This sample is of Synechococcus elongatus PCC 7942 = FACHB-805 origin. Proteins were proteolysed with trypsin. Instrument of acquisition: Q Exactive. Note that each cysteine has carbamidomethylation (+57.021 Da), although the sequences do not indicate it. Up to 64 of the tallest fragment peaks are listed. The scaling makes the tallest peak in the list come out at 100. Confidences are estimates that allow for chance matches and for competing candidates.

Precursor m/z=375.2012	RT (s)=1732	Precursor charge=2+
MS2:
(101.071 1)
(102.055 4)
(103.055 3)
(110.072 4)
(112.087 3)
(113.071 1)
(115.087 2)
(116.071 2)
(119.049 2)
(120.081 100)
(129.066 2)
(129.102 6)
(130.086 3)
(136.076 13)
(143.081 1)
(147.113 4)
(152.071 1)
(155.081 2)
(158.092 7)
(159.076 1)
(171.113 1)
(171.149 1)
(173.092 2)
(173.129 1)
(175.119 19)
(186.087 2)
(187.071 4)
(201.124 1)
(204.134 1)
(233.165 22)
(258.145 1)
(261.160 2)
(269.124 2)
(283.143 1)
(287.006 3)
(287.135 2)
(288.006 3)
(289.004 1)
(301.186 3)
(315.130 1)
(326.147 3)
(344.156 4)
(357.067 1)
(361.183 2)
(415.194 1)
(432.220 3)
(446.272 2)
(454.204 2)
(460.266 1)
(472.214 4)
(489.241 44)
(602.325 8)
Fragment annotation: {"internal GA-CO": 101.071, "Imm-E": 102.055, "Imm-R-NH3": 112.087, "Imm-F": 120.081, "internal GA": 129.066, "y(1)-NH3+": 158.092, "internal GE-CO": 159.076, "internal LG": 171.113, "y(1)+": 175.119, "internal GAG": 186.087, "internal GE": 187.071, "a(2)+": 233.165, "b(2)+": 261.160, "y(2)-NH3+": 287.135, "internal GAGE": 315.130, "y(3)-NH3+": 344.156, "y(3)+": 361.183, "y(4)-NH3+": 415.194, "y(4)+": 432.220, "y(5)-NH3+": 472.214, "y(5)+": 489.241, "y(6)+": 602.325}
ID: FLGAGER - very high
Theoretical neutral mass: 748.3868 Da
Precursor mass error: +1.4 ppm
Matched intensity: 76%
Backbone bonds with an ion: 5 of 6
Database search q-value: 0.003
Neutral mass: 748.388 Da
Order not fixed by the main ion series: G5-E6